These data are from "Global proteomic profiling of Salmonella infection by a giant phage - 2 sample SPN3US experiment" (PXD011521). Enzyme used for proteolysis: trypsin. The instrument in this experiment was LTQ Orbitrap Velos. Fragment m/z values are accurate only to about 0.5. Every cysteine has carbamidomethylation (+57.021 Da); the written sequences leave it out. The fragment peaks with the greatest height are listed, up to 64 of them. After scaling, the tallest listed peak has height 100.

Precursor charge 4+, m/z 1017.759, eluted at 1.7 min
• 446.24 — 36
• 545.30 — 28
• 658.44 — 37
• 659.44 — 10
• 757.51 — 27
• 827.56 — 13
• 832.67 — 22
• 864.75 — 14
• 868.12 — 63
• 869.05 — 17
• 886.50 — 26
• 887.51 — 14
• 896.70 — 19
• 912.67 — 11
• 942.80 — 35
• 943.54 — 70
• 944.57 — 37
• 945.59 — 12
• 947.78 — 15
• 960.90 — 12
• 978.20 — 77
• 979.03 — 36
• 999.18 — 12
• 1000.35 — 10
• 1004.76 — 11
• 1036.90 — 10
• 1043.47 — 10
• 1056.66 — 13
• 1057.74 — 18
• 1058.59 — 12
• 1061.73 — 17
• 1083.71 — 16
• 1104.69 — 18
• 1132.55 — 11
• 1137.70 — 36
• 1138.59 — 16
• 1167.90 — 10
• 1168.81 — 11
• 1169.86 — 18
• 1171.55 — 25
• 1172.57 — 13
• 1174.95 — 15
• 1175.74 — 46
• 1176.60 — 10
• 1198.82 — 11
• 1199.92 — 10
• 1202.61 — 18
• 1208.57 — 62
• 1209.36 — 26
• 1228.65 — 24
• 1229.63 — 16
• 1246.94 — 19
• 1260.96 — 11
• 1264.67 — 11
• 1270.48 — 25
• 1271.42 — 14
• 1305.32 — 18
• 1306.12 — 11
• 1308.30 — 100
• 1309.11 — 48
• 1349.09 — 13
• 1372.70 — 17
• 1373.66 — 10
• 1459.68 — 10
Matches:
#1 ISEETHHALTELSTNAGYPITETLSGSGDLGQ(+0.98)VLVDAIK, 0.95
Modified residues: deamidation on Q32 | Formula: C176H283N45O65 | Monoisotopic mass: 4067.0223 Da | Intensity explained: 60% | Measured neutral mass: 4067.007 Da | Residues whose order the peaks leave open: I1-A16, P19-L24, G26-S27, D36-I38
Matched peaks:
• 446.24 — 36 = y4
• 545.30 — 28 = y5
• 658.44 — 37 = y6
• 659.44 — 10 = y6 isotope
• 757.51 — 27 = y7
• 827.56 — 13 = ?
• 832.67 — 22 = b15^2+ or b23^3+
• 864.75 — 14 = ?
• 868.12 — 63 = b16^2+
• 869.05 — 17 = ?
• 886.50 — 26 = y8
• 887.51 — 14 = y8 isotope
• 896.70 — 19 = b17^2+
• 912.67 — 11 = ?
• 942.80 — 35 = ?
• 943.54 — 70 = y9
• 944.57 — 37 = y9 isotope
• 945.59 — 12 = ?
• 947.78 — 15 = b27^3+
• 960.90 — 12 = ?
• 978.20 — 77 = b18^2+
• 979.03 — 36 = ?
• 999.18 — 12 = ?
• 1000.35 — 10 = ?
• 1004.76 — 11 = ?
• 1036.90 — 10 = ?
• 1043.47 — 10 = ?
• 1056.66 — 13 = y10
• 1057.74 — 18 = y21^2+
• 1058.59 — 12 = ?
• 1061.73 — 17 = ?
• 1083.71 — 16 = ?
• 1104.69 — 18 = ?
• 1132.55 — 11 = ?
• 1137.70 — 36 = b33^3+
• 1138.59 — 16 = ?
• 1167.90 — 10 = y23^2+
• 1168.81 — 11 = ?
• 1169.86 — 18 = ?
• 1171.55 — 25 = y11
• 1172.57 — 13 = y11 isotope
• 1174.95 — 15 = ?
• 1175.74 — 46 = ?
• 1176.60 — 10 = ?
• 1198.82 — 11 = ?
• 1199.92 — 10 = ?
• 1202.61 — 18 = ?
• 1208.57 — 62 = b35^3+
• 1209.36 — 26 = ?
• 1228.65 — 24 = y12
• 1229.63 — 16 = y12 isotope
• 1246.94 — 19 = b36^3+ or y36^3+
• 1260.96 — 11 = ?
• 1264.67 — 11 = ?
• 1270.48 — 25 = ?
• 1271.42 — 14 = ?
• 1305.32 — 18 = b24^2+
• 1306.12 — 11 = ?
• 1308.30 — 100 = b38^3+
• 1309.11 — 48 = ?
• 1349.09 — 13 = b25^2+
• 1372.70 — 17 = y14
• 1373.66 — 10 = y14 isotope
• 1459.68 — 10 = y15